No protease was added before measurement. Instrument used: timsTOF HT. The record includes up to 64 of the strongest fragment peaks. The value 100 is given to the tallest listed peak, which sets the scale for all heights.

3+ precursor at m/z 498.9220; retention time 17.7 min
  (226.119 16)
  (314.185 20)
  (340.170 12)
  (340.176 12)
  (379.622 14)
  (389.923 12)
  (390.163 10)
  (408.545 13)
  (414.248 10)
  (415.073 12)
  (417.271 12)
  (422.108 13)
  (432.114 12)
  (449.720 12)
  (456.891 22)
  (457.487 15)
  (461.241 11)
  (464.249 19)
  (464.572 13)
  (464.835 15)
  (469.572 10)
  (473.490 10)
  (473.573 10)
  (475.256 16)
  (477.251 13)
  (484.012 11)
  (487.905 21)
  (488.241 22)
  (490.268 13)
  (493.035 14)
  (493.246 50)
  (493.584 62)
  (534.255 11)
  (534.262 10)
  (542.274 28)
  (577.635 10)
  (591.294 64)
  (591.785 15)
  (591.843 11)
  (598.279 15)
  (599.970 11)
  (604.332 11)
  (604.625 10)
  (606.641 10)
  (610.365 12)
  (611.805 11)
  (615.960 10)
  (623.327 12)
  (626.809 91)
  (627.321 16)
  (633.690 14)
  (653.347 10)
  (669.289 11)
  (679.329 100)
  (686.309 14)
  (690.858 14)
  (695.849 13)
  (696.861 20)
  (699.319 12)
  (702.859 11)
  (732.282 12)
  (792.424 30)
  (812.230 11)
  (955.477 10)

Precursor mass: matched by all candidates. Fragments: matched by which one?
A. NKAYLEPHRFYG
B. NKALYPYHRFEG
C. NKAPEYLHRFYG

Best fit: C
The b and y ions that match come to 8 for A, 4 for B and 10 for C.

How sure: near certain
Ions assigned: 542.27: y4; 679.33: y5; 340.17: y5 2+; 792.42: y6; 955.48: y7; 591.29: y9 2+; 626.81: y10 2+; 690.86: y11 2+; 314.19: b3; 477.25: b8 2+; 534.26: y8-NH3 2+; 226.12: b2-NH3; 686.31: b6-NH3; 493.25: precursor-NH3 3+; 493.58: precursor-NH3 3+ isotope